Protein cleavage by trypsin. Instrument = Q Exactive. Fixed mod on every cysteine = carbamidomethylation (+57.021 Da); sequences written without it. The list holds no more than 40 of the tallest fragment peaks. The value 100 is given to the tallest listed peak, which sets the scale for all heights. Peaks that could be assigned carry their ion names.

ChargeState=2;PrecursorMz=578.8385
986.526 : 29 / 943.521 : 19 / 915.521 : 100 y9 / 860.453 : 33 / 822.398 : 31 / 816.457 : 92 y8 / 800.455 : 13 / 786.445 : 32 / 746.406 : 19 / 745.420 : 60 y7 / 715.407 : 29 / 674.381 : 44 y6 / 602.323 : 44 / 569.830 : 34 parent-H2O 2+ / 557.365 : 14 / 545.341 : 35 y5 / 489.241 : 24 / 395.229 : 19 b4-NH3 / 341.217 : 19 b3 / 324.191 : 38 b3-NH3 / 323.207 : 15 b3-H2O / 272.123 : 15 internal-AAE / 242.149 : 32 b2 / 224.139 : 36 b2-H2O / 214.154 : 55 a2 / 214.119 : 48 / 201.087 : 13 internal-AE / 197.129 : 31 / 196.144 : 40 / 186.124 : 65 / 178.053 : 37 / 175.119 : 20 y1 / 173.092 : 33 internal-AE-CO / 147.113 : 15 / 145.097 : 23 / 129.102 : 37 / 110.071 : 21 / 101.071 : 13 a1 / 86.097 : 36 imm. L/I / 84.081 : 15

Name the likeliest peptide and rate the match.
#1 QLVAAEAVVTR [99%]

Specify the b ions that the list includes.
b2 and b3.